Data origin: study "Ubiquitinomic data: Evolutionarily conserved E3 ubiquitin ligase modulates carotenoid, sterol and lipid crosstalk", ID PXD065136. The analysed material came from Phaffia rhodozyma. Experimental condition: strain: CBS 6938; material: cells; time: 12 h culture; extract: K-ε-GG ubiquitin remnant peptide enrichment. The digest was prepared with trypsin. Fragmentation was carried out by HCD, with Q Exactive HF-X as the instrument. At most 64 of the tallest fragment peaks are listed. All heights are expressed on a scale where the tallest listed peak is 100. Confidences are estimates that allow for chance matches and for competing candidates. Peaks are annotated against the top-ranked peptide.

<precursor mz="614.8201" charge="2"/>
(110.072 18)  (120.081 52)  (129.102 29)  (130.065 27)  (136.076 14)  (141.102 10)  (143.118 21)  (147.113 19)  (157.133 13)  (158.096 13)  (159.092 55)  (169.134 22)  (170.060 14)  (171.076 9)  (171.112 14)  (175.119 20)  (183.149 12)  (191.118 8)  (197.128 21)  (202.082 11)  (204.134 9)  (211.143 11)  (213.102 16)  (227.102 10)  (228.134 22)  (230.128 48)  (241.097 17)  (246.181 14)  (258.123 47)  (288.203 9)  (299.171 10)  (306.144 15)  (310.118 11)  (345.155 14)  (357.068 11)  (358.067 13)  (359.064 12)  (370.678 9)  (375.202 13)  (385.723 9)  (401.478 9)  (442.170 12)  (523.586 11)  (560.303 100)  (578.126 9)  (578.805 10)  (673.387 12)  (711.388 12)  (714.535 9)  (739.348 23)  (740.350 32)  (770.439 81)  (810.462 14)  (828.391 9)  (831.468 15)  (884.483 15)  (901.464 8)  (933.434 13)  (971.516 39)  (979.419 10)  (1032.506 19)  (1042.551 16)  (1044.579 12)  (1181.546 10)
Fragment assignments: 147.11 = y1+ +K | 204.13 = y2+ +G | 560.30 = y6+ | 673.39 = y7+ +L | 770.44 = y8+ +P | 385.72 = y8++ | 884.48 = y9+ +N | 971.52 = y10+ +S | 1042.55 = y11+ +A | 258.12 = b2+ +WA | 345.16 = b3+ +S | 129.10 = y1-H2O+ | 442.17 = b4-NH3+ | 230.13 = a2+ | 159.09 = imm. W
Rank 1: WASNPLPTSAGK - confident
Precursor error: +0.7 ppm; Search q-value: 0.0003; Species: Phaffia rhodozyma; Neutral mass: 1227.626 Da